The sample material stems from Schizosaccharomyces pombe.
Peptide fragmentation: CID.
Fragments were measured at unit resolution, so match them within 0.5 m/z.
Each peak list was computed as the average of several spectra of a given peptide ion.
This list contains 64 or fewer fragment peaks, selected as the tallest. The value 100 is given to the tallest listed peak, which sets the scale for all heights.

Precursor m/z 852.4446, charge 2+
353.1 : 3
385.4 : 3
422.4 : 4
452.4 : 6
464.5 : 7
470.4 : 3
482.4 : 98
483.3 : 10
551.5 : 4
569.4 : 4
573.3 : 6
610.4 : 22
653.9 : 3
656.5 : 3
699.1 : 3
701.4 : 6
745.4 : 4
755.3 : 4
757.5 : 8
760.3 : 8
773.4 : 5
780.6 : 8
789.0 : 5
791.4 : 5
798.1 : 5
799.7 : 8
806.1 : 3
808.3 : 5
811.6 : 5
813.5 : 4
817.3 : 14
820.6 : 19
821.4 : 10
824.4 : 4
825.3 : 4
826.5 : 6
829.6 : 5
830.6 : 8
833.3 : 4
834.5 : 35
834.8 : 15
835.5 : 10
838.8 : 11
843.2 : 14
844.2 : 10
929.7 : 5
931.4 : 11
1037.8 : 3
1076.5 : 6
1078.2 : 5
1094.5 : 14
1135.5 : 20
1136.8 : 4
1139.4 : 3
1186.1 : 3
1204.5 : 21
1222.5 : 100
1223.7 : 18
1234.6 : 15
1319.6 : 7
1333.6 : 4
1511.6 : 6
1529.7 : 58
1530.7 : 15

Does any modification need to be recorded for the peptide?
Affirmative: oxidation on M8 and oxidation on M11.

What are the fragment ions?
y4 482.4, y5 610.4, y6 757.5, y8 931.4, y10 1135.5, y11 1234.6, y12 1333.6, y14(2+) 760.3, y15(2+) 817.3, b5 470.4, b6 569.4, b8 773.4, b11 1094.5, b12 1222.5, b13 1319.6, b15 1529.7, y7-H2O 826.5, b4-H2O 353.1, b5-H2O 452.4, b8-H2O 755.3, b11-H2O 1076.5, b12-H2O 1204.5, a8 745.4, precursor-H2O(2+) 843.2, y4 isotope 483.3, b12 isotope 1223.7, b15 isotope 1530.7

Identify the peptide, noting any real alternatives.
AIVSVVGM[+15.9949]SSM[+15.9949]QPPIR (99%)

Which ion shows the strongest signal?
Peak m/z 1222.5 -> b12: the first 12 residues (AIVSVVGMSSMQ), charge 1+.

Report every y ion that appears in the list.
y4, y5, y6, y8, y10, y11, y12, y14 and y15.

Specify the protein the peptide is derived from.
U2 snRNP component prp10 (prp10, Q10178), residues 900 to 915.